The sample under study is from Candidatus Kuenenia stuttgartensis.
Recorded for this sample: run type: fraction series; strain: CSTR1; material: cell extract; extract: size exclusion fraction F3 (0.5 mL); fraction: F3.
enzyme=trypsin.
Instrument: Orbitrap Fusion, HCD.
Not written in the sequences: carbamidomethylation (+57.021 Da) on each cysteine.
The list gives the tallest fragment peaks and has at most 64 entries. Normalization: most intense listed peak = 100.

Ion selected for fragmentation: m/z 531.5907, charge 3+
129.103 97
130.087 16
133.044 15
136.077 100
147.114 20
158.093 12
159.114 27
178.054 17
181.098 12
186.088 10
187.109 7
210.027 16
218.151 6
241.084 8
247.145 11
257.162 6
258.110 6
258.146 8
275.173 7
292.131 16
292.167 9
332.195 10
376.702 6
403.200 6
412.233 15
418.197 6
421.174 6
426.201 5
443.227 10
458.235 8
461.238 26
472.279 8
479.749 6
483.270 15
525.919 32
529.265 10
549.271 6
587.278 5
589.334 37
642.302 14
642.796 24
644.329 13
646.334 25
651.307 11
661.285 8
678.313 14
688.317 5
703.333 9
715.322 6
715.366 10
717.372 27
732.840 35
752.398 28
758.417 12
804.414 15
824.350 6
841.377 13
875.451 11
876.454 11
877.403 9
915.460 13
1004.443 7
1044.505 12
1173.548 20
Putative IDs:
* KYQEEYYKENAK	0.99
Precursor mass error: -1.0 ppm
Bonds covered: 11 of 11
Source protein: Cytochrome c family protein (KsCSTR_29640, Q1Q5N8)
Protein positions: 33-44
Species: Kuenenia stuttgartiensis
Observed mass: 1591.750 Da
Fragment assignments:
129.103 97 y_1-H2O
130.087 16 y_1-NH3
133.044 15 unassigned
136.077 100 imm Y
147.114 20 y_1
158.093 12 internal-NA-CO
159.114 27 unassigned
178.054 17 unassigned
181.098 12 unassigned
186.088 10 internal-NA
187.109 7 unassigned
210.027 16 unassigned
218.151 6 y_2
241.084 8 unassigned
247.145 11 unassigned
257.162 6 unassigned
258.110 6 internal-QE
258.146 8 internal-KE
275.173 7 unassigned
292.131 16 internal-YQ
292.167 9 b_2
332.195 10 y_3
376.702 6 y_6 2+
403.200 6 b_3-NH3
412.233 15 unassigned
418.197 6 unassigned
421.174 6 internal-YQE
426.201 5 unassigned
443.227 10 y_4-H2O
458.235 8 y_7 2+
461.238 26 y_4
472.279 8 unassigned
479.749 6 unassigned
483.270 15 unassigned
525.919 32 precursor-NH3 3+
529.265 10 unassigned
549.271 6 b_4
587.278 5 y_9 2+
589.334 37 y_5
642.302 14 y_10-H2O 2+
642.796 24 y_10-NH3 2+
644.329 13 unassigned
646.334 25 unassigned
651.307 11 y_10 2+
661.285 8 b_5-NH3
678.313 14 b_5
688.317 5 b_10 2+
703.333 9 unassigned
715.322 6 b_11-NH3 2+
715.366 10 unassigned
717.372 27 unassigned
732.840 35 y_11 2+
752.398 28 y_6
758.417 12 unassigned
804.414 15 unassigned
824.350 6 b_6-NH3
841.377 13 b_6
875.451 11 unassigned
876.454 11 unassigned
877.403 9 unassigned
915.460 13 y_7
1004.443 7 b_7
1044.505 12 y_8
1173.548 20 y_9